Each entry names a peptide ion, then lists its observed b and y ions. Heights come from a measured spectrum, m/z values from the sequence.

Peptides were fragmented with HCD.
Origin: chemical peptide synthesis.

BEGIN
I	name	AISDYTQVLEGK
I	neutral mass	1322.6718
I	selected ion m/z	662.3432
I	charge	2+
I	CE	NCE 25
# Ion m/z;RA;annotation
185.128;310;b2
204.134;120;y2
272.160;50;b3
333.177;90;y3
387.187;40;b4
446.261;90;y4
469.253;30;y8++
545.329;60;y5
550.251;30;b5
570.283;60;y10++
626.825;20;y11++
651.298;10;b6
673.388;80;y6
774.436;200;y7
878.425;30;b8
937.499;130;y8
991.509;20;b9
1052.526;140;y9
1120.552;20;b10
1139.558;999;y10
END

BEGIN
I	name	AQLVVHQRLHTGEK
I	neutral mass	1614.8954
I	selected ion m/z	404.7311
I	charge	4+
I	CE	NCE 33
# Ion m/z;RA;annotation
147.113;250;y1
200.103;300;b2
276.155;30;y2
313.187;30;b3
333.177;150;y3
369.200;280;y9+++
402.223;210;y10+++
420.738;50;y7++
434.225;260;y4
435.246;150;y11+++
472.941;60;y12+++
484.767;280;y8++
553.297;999;y9++
571.283;80;y5
602.831;829;y10++
642.370;10;b11++
652.365;330;y11++
684.367;40;y6
708.907;10;y12++
840.469;90;y7
968.527;130;y8
1105.586;30;y9
END

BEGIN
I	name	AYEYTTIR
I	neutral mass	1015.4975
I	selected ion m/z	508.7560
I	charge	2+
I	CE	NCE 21
# Ion m/z;RA;annotation
175.119;40;y1
235.108;689;b2
288.203;40;y2
364.150;240;b3
389.251;100;y3
391.706;40;y6++
473.237;160;y7++
490.298;260;y4
527.214;30;b4
628.261;20;b5
653.362;589;y5
782.404;999;y6
945.468;20;y7
END

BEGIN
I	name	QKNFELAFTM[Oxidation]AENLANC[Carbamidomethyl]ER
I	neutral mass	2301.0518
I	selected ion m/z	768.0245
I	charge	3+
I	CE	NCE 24
# Ion m/z;RA;annotation
175.119;222;y1
464.192;111;y3
578.235;555;y4
649.272;999;y5
760.399;111;b6
762.356;666;y6
770.859;111;b13++
827.401;111;b14++
831.436;111;b7
876.399;666;y7
978.504;111;b8
1005.442;333;y8
1076.479;333;y9
1223.514;111;y10
END

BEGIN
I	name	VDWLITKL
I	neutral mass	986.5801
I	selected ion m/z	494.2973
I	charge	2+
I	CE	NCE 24
# Ion m/z;RA;annotation
132.102;120;y1
215.103;609;b2
260.197;170;y2
361.245;310;y3
387.250;400;y6++
401.182;420;b3
428.750;140;b7++
474.329;709;y4
514.266;260;b4
587.413;509;y5
627.350;170;b5
728.398;110;b6
773.492;999;y6
856.493;60;b7
888.519;559;y7
END

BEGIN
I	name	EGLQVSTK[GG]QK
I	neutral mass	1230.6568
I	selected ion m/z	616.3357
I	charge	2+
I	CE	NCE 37
# Ion m/z;RA;annotation
147.113;90;y1
187.071;320;b2
275.171;150;y2
300.155;100;b3
353.198;10;y5++
428.214;90;b4
517.309;300;y3
527.282;20;b5
618.357;250;y4
705.389;999;y5
804.457;589;y6
932.516;130;y7
END

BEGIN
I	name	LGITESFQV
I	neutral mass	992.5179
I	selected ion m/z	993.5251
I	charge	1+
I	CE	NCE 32
# Ion m/z;RA;annotation
246.145;885;y2
284.197;715;b3
385.245;976;b4
514.287;999;b5
601.319;954;b6
748.388;647;b7
876.446;420;b8
END

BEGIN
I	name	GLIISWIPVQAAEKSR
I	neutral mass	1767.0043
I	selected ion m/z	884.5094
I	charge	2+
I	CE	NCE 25
# Ion m/z;RA;annotation
284.197;160;b3
397.281;70;b4
484.313;60;b5
493.275;10;y9++
549.817;10;y10++
642.857;40;y11++
661.363;10;y6
670.392;210;b6
686.373;80;y12++
742.915;140;y13++
783.476;150;b7
799.457;30;y14++
985.543;999;y9
1098.627;200;y10
1284.706;120;y11
1371.738;160;y12
1484.822;20;y13
END

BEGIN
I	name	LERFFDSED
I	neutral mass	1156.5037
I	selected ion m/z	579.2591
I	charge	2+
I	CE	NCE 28
# Ion m/z;RA;annotation
134.045;420;y1
243.134;90;b2
263.087;130;y2
399.235;110;b3
404.703;160;b6++
448.219;90;b7++
512.740;80;b8++
546.303;140;b4
693.372;330;b5
808.399;999;b6
895.431;829;b7
915.384;160;y7
1024.473;480;b8
END

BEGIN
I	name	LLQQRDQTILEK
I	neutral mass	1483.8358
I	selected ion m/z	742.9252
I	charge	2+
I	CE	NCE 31
# Ion m/z;RA;annotation
147.113;699;y1
227.175;200;b2
276.155;649;y2
355.234;50;b3
389.239;799;y3
441.743;50;b7++
492.267;549;b8++
502.324;100;y4
548.809;250;b9++
603.371;100;y5
629.841;200;y10++
639.394;100;b5
686.383;150;y11++
731.430;100;y6
754.421;300;b6
882.479;200;b7
983.527;699;b8
1096.611;999;b9
1130.616;100;y9
1209.695;799;b10
1258.675;100;y10
1338.738;549;b11
END